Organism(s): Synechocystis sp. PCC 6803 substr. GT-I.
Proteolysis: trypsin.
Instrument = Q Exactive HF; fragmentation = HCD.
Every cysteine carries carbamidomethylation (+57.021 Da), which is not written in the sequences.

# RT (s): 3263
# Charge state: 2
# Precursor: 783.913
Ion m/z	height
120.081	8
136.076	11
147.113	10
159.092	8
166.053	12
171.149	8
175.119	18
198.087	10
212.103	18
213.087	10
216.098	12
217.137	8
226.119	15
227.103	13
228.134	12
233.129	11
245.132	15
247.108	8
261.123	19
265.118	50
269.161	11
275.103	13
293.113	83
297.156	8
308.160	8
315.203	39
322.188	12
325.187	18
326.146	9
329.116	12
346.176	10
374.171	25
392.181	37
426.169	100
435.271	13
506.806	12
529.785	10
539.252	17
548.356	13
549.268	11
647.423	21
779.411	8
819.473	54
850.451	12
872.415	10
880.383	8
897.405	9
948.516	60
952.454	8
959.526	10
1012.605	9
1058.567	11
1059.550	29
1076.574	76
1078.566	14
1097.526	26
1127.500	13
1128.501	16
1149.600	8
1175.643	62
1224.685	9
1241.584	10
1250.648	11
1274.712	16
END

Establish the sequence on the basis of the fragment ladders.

In neutral form, the 2+ precursor at m/z 783.913 has a mass of 1565.811 Da.

y ions: C-terminus first, starting mass water plus a proton (19.018):
y1 175.119: +156.101 = R
y2 322.188: +147.069 = F
y3 435.271: +113.083 = L/I
y4 548.356: +113.085 = L/I
y5 647.423: +99.067 = V
y7 819.473: +172.050 = tentatively D + G, order unknown
y8 948.516: +129.043 = E
y9 1076.574: +128.058 = Q
y10 1175.643: +99.069 = V
y11 1274.712: +99.069 = V
The gap from the last y ion to the whole peptide (MH+) is 292.11, which corresponds to tentatively E + Y, order unknown

b ions read from the N-terminal end; the starting point is a proton (1.007):
b2 293.113: +292.106 = tentatively E + Y, order unknown
b3 392.181: +99.068 = V

Putting the steps together: [gap 292.106]VVQE[gap 172.050]VLLFR. This is not a full sequence. L = Leu or Ile.

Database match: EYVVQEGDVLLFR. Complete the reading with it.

The gap of 292.106 is EY, calculated 292.106.
The gap of 172.050 is GD, calculated 172.048.
The whole peptide comes to 1565.809 Da, against 1565.811 measured.

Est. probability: 99%
Peak annotations:
120.081,imm(F)
136.076,imm(Y)
175.119,y1+
228.134,internal-VQ
265.118,a2+
275.103,b2-H2O+
293.113,b2+
322.188,y2+
374.171,b3-H2O+
392.181,b3+
435.271,y3+
529.785,y9-H2O++
548.356,y4+
647.423,y5+
819.473,y7+
948.516,y8+
1058.567,y9-H2O+
1059.550,y9-NH3+
1076.574,y9+
1175.643,y10+
1274.712,y11+